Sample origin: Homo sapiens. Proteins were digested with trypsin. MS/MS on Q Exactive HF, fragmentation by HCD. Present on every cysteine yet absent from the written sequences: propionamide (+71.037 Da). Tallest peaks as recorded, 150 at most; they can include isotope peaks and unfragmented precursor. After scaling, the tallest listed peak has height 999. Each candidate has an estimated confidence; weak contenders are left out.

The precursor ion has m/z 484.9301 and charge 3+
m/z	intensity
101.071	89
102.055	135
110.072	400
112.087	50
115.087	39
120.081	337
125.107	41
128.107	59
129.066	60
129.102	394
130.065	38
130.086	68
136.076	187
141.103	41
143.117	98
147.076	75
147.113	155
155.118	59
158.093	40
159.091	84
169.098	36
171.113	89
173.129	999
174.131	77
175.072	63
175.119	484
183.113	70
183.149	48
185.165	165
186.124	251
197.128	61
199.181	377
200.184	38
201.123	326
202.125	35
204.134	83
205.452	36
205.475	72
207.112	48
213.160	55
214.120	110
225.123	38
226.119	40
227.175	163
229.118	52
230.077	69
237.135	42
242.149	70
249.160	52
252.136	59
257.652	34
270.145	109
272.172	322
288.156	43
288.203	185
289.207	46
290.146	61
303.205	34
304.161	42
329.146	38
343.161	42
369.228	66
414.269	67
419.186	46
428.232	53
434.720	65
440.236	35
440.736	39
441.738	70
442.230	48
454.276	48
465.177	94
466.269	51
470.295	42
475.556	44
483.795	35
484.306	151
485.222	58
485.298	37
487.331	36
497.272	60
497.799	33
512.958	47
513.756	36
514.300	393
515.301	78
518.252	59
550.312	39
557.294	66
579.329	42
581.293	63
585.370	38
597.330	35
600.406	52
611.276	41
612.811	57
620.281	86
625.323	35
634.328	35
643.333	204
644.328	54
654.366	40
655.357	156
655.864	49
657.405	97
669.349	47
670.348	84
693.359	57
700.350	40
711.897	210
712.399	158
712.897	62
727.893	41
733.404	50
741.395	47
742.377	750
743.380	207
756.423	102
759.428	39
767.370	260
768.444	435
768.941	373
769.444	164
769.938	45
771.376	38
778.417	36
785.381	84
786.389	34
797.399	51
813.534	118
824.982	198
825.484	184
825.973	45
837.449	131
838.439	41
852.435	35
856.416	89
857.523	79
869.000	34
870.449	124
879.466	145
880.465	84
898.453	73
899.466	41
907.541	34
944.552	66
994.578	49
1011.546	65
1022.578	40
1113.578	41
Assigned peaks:
- 147.113: y1 +K
- 454.276: y4 +GHI
- 670.348: y6 +SE
- 785.381: y7 +D
- 898.453: y8 +L
- 1011.546: y9 +L
- 229.118: b2 +LD
- 343.161: b3 +N
- 442.230: b4 +V
- 870.449: b8
- 129.102: y1-18
- 130.086: y1-17
- 767.370: y7-18
- 497.272: y9-18^2
- 201.123: a2
- 102.055: imm E
- 110.072: imm H
- 202.125: a2+i
- 786.389: y7+i
Ranking:
1. LDNVLLDSEGHIK (0.99)
PTMs: none | Formula: C63H105N17O22 | Precursor error: +4.4 ppm | Share of listed intensity explained: 16% | Bonds covered: 9 of 12 | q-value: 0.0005 | Organism: Homo sapiens | Neutral mass: 1451.768 Da | Order taken from the database: L1-D2, G10-I12